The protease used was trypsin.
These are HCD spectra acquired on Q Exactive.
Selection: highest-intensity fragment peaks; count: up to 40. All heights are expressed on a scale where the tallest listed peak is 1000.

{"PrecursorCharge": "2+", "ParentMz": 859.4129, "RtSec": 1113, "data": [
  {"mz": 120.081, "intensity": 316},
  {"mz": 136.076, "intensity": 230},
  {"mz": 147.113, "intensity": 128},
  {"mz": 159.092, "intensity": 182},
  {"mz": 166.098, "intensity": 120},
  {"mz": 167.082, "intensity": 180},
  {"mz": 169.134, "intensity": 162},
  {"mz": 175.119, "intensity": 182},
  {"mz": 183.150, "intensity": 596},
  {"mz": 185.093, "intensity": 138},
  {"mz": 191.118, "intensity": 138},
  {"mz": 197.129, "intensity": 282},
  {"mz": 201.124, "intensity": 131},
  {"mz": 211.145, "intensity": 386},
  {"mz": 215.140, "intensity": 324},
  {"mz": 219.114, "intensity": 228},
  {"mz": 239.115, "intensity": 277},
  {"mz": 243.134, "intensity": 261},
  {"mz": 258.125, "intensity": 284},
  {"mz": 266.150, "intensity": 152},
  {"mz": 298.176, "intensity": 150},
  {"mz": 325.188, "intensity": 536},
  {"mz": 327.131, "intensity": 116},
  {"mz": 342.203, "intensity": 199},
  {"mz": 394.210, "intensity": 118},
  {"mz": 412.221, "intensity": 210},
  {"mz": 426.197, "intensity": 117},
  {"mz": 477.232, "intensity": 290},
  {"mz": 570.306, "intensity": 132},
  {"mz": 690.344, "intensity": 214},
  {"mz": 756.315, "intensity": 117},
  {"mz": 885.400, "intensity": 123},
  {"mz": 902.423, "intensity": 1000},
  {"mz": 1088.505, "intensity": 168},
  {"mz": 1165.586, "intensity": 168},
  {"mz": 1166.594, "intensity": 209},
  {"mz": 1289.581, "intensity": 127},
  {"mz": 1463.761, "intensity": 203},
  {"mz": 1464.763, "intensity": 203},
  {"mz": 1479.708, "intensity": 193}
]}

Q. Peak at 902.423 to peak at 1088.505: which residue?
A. The difference is 186.082, which corresponds to tryptophan (W), residue mass 186.079.

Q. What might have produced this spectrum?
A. FAPLNSWPDNVNTDK (confidence 0.99)

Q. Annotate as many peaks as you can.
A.
imm F 120.081
y1 147.113
imm W 159.092
a2 191.118
b2 219.114
PLN internal 325.188
PDN internal 327.131
PLNS internal 412.221
PDNV internal 426.197
y4 477.232
y6 690.344
y8-NH3 885.400
y8 902.423
y9 1088.505
y11 1289.581

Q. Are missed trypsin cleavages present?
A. None.

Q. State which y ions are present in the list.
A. y1, y4, y6, y8, y9 and y11.